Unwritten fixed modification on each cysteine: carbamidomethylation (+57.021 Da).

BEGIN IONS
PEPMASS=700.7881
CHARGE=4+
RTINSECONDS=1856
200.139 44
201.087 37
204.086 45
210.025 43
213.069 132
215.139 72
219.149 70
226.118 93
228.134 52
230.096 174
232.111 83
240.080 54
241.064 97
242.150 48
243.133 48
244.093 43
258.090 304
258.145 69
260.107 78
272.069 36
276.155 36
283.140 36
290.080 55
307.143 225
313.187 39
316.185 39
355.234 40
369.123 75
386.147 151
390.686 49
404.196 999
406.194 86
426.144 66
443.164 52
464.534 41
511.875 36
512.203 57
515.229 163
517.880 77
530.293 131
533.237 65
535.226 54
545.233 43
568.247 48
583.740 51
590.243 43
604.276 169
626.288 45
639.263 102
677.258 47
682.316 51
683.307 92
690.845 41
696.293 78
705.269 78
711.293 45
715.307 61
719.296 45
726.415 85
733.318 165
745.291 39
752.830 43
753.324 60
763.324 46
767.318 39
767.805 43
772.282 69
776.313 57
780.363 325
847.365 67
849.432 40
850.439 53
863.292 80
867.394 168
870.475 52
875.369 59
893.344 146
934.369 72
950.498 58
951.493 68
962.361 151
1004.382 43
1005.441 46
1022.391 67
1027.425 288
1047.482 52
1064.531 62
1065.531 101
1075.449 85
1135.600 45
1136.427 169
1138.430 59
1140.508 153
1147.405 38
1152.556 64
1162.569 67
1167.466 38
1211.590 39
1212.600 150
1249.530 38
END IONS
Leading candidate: CPQGFN[+0.9840]GIHCQHNINECEAEPCK
How sure: 95%
Theoretical neutral mass: 2799.1258 Da; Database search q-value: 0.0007; From protein: EGF like repeats and discoidin domains 3 (EDIL3, A0AC11CAJ0); Protein's organism: Ovis aries; Observed mass: 2799.123 Da
Ions assigned:
ion	m/z
internal-NI-CO	200.139
internal-EA	201.087
internal-PQ	226.118
internal-NI	228.134
a2	230.096
b2-H2O	240.080
internal-NE	244.093
b2	258.090
internal-EC-H2O	272.069
internal-PQG	283.140
internal-EC	290.080
y2	307.143
b3-NH3	369.123
b3	386.147
y3	404.196
b4-NH3	426.144
b4	443.164
y4-H2O	515.229
b13+++	517.880
y4	533.237
internal-PQGFN[+0.9840]	545.233
b5	590.243
y5	604.276
p-H2O++++	696.293
b6	705.269
y6-H2O	715.307
b12++	719.296
y6	733.318
b13-H2O++	767.318
b13-NH3++	767.805
b13++	776.313
b8	875.369
y7	893.344
y8-H2O	1004.382
y8	1022.391
y9	1136.427
y10	1249.530

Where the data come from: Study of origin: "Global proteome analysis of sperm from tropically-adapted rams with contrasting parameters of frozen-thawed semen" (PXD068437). The sample was prepared from Ovis aries. Experimental condition: strain: hair sheep. Protein digestion was performed with trypsin. The measurements were made on Q Exactive Plus.